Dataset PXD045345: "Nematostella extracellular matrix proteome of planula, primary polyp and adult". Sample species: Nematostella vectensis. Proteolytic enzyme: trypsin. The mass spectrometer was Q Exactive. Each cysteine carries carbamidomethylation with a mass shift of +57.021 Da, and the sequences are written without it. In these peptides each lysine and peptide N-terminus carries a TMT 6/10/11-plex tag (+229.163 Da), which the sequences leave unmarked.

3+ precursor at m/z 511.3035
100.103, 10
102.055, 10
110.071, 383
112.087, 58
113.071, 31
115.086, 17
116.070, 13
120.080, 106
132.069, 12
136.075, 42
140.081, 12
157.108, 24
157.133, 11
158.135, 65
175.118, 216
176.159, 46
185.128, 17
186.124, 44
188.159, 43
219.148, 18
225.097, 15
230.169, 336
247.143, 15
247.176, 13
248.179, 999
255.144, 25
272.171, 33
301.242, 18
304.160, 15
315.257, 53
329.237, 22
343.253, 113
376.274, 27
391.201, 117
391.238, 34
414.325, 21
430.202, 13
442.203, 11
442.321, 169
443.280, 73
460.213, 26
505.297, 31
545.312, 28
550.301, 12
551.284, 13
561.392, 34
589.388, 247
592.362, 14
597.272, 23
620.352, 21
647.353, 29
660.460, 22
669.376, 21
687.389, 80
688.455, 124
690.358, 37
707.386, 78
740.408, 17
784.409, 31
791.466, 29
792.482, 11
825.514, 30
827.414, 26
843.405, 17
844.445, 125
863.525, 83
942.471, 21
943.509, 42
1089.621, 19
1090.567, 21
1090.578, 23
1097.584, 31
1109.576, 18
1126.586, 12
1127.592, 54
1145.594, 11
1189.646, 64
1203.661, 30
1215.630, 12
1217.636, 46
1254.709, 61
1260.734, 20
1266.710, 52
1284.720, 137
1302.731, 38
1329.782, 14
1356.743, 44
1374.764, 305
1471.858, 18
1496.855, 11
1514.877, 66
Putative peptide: VNPEAYKPR (prob. 90%)
Error: -2.4 ppm
Backbone bonds with an ion: 6 of 8
Protein: Gelsolin-like domain-containing protein (NEMVEDRAFT_v1g98719, A7RZ87)
Position in protein: 163-171
Neutral mass: 1530.889 Da
Residues whose order the peaks leave open: P3-E4, Y6-K7
Assigned peaks:
  102.055 E immonium
  112.087 R-NH3 immonium
  136.075 Y immonium
  157.108 y1-H2O
  175.118 y1
  230.169 whole tag
  255.144 y2-NH3
  272.171 y2
  301.242 a1
  329.237 b1
  443.280 b2
  505.297 p-H2O+++
  545.312 y7++
  669.376 b4
  740.408 b5
  792.482 y4
  863.525 y5
  1089.621 y7
  1203.661 y8
  1260.734 b7